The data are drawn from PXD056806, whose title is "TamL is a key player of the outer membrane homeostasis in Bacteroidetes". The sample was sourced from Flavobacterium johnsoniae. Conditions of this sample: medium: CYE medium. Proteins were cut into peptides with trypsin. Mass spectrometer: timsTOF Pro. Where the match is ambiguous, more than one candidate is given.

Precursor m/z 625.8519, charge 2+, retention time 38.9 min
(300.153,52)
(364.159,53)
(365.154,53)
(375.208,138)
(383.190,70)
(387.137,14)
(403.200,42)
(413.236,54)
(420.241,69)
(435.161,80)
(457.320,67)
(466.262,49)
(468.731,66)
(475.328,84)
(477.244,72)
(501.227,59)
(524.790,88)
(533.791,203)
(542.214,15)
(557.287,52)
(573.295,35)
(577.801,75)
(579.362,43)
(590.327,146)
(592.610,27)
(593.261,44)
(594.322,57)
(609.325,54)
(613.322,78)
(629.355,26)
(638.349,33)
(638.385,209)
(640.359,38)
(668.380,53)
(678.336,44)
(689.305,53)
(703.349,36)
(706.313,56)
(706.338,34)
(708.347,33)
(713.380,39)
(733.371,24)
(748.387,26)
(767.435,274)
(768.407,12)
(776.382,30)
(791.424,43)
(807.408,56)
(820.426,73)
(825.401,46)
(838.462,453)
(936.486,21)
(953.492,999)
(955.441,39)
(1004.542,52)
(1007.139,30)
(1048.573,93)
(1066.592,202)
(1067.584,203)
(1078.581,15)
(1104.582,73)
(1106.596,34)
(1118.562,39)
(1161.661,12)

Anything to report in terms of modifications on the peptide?
No, nothing to report.

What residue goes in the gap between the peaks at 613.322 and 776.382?
A difference of 163.060 is observed; it matches tyrosine (Y), residue mass 163.063.

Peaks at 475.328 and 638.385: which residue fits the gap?
The gap comes to 163.057. The residue that fits is tyrosine (Y), residue mass 163.063.

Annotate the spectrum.
300.153 (internal LDA) | 375.208 (y6-H2O++) | 413.236 (b4) | 457.320 (y4-H2O) | 466.262 (b5-H2O) | 468.731 (y8-NH3++) | 475.328 (y4) | 477.244 (y8++) | 524.790 (y9-H2O++) | 533.791 (y9++) | 590.327 (y10++) | 613.322 (b6) | 638.385 (y5) | 748.387 (a7) | 767.435 (y6) | 776.382 (b7) | 838.462 (y7) | 936.486 (y8-NH3) | 953.492 (y8) | 1048.573 (y9-H2O) | 1066.592 (y9) | 1104.582 (b10) | 1161.661 (y10-H2O)

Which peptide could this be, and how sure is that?
ALLDAEYKVTK
Confidence: near certain

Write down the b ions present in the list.
b4, b6, b7 and b10.

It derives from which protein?
TonB-linked outer membrane protein, SusC/RagA family (SAMN05444388_102201, A0A1M5IPM4), residues 499 to 509.

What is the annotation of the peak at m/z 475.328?
m/z 475.328 = y4; the last 4 residues (KVTK), charge 1+.